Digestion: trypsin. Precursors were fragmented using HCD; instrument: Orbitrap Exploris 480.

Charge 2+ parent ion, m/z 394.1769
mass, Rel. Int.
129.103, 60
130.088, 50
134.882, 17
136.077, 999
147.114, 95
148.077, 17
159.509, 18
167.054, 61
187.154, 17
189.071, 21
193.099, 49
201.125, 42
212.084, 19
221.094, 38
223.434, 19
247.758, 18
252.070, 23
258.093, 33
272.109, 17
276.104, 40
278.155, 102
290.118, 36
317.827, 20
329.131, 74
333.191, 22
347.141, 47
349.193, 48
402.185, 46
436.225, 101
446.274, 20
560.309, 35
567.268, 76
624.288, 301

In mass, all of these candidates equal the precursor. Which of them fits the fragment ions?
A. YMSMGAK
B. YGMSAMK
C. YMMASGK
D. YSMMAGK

YGMSAMK, candidate B. Totals of matched b and y ions: 2 for A, 7 for B, 2 for C and 2 for D.

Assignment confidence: 99%
Explained peaks: 129.10 y1-H2O, 130.09 y1-NH3, 136.08 imm. Y, 147.11 y1, 189.07 int GM, 193.10 a2, 221.09 b2, 258.09 int GMS-H2O, 272.11 int MSA-H2O, 276.10 int GMS, 278.16 y2, 290.12 int MSA, 347.14 int GMSA, 349.19 y3, 436.23 y4, 567.27 y5, 624.29 y6